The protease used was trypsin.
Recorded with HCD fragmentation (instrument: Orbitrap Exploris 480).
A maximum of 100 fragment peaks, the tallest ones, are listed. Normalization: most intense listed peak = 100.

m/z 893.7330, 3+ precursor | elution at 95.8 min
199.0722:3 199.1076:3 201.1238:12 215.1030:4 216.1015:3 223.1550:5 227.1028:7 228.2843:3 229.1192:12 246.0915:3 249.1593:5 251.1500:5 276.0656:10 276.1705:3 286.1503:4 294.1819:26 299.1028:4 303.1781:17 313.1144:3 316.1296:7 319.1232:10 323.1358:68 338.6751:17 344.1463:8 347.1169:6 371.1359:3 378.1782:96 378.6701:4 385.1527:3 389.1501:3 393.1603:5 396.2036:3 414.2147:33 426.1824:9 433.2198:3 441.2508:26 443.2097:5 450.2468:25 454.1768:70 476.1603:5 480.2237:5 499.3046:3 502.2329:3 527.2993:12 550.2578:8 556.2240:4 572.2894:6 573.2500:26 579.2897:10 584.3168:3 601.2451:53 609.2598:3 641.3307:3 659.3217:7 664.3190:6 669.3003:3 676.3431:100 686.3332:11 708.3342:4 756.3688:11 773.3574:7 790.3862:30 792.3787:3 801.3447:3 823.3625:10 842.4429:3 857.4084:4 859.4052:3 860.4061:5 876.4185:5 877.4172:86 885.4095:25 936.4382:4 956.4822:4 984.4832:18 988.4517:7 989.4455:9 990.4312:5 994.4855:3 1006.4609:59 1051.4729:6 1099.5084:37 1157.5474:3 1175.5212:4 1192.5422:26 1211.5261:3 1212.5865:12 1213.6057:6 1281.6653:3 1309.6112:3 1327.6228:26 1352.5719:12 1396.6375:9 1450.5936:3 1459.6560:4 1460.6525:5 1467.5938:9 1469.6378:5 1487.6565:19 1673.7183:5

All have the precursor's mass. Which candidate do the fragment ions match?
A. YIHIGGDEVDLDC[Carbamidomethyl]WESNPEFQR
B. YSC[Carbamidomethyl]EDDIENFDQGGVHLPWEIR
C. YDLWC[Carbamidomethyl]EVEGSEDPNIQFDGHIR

(A)

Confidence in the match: confident
Fragment assignments: 303.18 y2, 450.25 y3, 579.29 y4, 676.34 y5, 338.68 y5²⁺, 790.39 y6, 877.42 y7, 1006.46 y8, 1192.54 y9, 1352.57 y10, 1467.59 y11, 414.21 b3, 527.30 b4, 584.32 b5, 756.37 b7, 885.41 b8, 443.21 b8²⁺, 984.48 b9, 1099.51 b10, 550.26 b10²⁺, 1212.59 b11, 1327.62 b12, 664.32 b12²⁺, 1487.66 b13, 1673.72 b14, 286.15 y2-NH3, 433.22 y3-NH3, 659.32 y5-NH3, 773.36 y6-NH3, 859.41 y7-H2O, 988.45 y8-H2O, 1175.52 y9-NH3, 396.20 b3-H2O, 1309.61 b12-H2O, 1469.64 b13-H2O, 249.16 a2, 499.30 a4, 956.48 a9, 1459.66 a13, 199.11 internal PE-CO, 201.12 internal EV-CO, 215.10 internal VD, 223.16 internal IH-CO, 227.10 internal PE, 229.12 internal EV, 251.15 internal IH, 276.07 internal DC[Carbamidomethyl], 316.13 internal WE, 319.12 internal C[Carbamidomethyl]W-CO, 344.15 internal DEV, 347.12 internal C[Carbamidomethyl]W, 389.15 internal LDC[Carbamidomethyl], 476.16 internal C[Carbamidomethyl]WE, 502.23 internal PEFQ, 1460.65 a13+i